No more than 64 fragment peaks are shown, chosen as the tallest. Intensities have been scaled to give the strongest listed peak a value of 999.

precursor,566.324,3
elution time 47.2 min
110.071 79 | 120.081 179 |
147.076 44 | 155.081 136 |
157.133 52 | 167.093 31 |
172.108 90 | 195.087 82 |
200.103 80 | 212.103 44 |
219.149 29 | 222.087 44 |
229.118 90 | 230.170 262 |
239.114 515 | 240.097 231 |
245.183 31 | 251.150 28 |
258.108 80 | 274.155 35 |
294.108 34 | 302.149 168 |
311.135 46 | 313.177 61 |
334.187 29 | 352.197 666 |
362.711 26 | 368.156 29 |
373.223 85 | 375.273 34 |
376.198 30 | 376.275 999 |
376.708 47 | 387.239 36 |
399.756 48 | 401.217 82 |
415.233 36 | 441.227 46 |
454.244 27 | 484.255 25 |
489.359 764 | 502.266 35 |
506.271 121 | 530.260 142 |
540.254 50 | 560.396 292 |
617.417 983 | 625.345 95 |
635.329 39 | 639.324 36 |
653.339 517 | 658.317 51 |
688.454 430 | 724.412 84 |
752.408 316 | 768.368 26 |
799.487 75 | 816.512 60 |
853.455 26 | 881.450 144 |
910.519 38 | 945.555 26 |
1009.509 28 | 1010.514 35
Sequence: THLPGFVEQAGALK[TMT6plex]
Posterior probability: 99%
Calculated mass: 1695.9511 Da; Explained intensity: 89%; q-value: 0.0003; From protein: Peroxiredoxin-5, mitochondrial (Prdx5, P99029); Residues: 99-112; Measured neutral mass: 1695.950 Da; Residues the ladder does not order: T1-H2, P4-G5
Fragment ions: 110.071 H immonium; 120.081 F immonium; 155.081 internal PG; 172.108 internal QA-CO; 200.103 internal QA; 229.118 internal VE; 230.170 tag ion; 239.114 b2; 240.097 internal EQ-H2O; 245.183 y2++; 251.150 internal HL; 258.108 internal EQ; 302.149 internal PGF; 334.187 b3-H2O; 352.197 b3; 376.275 y1; 376.708 b7++; 401.217 internal PGFV; 415.233 internal LPGF; 441.227 b8++; 489.359 y2; 506.271 b5; 530.260 internal PGFVE; 560.396 y3; 617.417 y4; 625.345 a6; 635.329 b6-H2O; 653.339 b6; 658.317 internal PGFVEQ; 688.454 y5; 724.412 a7; 752.408 b7; 799.487 y6-NH3; 816.512 y6; 853.455 a8; 881.450 b8; 945.555 y7; 1009.509 b9; 1010.514 b9 M+1

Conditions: Organism of origin: Mus musculus. Conditions of this sample: strain: C57BL/6N; sex: male and female mixed in TMT set. Enzymatic digestion was performed using trypsin. Acquired on Orbitrap Exploris 240 with HCD.